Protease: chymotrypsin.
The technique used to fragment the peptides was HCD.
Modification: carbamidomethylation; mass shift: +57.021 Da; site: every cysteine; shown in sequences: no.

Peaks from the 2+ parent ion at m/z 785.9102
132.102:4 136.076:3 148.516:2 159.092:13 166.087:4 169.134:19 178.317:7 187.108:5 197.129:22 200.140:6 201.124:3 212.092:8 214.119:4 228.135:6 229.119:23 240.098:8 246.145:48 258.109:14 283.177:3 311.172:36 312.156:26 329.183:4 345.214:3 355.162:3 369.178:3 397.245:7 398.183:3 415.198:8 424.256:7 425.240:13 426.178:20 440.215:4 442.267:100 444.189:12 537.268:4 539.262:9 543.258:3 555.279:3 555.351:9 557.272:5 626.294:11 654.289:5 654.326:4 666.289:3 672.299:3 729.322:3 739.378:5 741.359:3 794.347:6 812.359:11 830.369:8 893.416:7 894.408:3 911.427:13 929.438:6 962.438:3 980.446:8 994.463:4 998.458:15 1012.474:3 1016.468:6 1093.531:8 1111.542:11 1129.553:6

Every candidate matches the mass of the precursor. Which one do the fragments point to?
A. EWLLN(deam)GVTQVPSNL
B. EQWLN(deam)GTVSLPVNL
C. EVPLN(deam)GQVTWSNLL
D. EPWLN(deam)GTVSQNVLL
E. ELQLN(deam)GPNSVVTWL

Option B: EQWLN(deam)GTVSLPVNL. Matched b and y ion counts: 2 for A, 14 for B, 2 for C, 1 for D and 1 for E.

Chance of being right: 0.99
Peaks accounted for:
132.102  y1
246.145  y2
345.214  y3
442.267  y4
555.351  y5
258.109  b2
444.189  b3
557.272  b4
672.299  b5
729.322  b6
830.369  b7
929.438  b8
1016.468  b9
1129.553  b10
228.135  y2-H2O
229.119  y2-NH3
424.256  y4-H2O
425.240  y4-NH3
240.098  b2-H2O
426.178  b3-H2O
539.262  b4-H2O
654.289  b5-H2O
812.359  b7-H2O
911.427  b8-H2O
998.458  b9-H2O
1111.542  b10-H2O
169.134  PV-CO internal
187.108  VS internal
197.129  PV internal
201.124  TV internal
214.119  VN internal
311.172  PVN internal
397.245  VSLP internal
415.198  WLN(deam) internal
543.258  QWLN(deam) internal
159.092  immonium W